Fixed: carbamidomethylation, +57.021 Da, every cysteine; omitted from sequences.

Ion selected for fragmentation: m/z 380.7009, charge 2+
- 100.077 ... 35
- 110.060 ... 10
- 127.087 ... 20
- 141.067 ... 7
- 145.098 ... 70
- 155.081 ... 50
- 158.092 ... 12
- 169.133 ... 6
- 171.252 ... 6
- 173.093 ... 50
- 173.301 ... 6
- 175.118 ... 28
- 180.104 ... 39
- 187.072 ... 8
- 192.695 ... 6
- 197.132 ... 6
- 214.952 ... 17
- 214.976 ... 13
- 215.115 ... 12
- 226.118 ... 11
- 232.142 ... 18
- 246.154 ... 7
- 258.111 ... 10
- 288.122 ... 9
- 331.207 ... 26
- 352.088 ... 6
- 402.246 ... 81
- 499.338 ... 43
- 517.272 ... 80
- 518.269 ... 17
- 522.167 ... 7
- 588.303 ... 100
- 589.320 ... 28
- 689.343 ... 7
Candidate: ATADAVGR - secure, 99%
Calculated monoisotopic mass: 759.3875 Da; Intensity explained: 64%; Cleavages seen: 6 of 7; From protein: Vesiculogenesis and immune response regulator (virR, P96277); Species: Mycobacterium tuberculosis; Order not shown by the fragments: A1-T2
Labelled peaks: 145.098 [a2]; 155.081 [b2-H2O]; 158.092 [y1-NH3]; 173.093 [b2]; 175.118 [y1]; 187.072 [internal AD]; 215.115 [y2-NH3]; 226.118 [b3-H2O]; 232.142 [y2]; 331.207 [y3]; 402.246 [y4]; 517.272 [y5]; 588.303 [y6]

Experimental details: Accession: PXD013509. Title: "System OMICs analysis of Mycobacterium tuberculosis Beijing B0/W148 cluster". Sample: Mycobacterium tuberculosis. Sample conditions: material: cells; medium: Middlebrook 7H9 with OADC; extract: whole-cell lysate, in-gel trypsin digest. Proteolysis was carried out with trypsin. These spectra were measured on Q Exactive.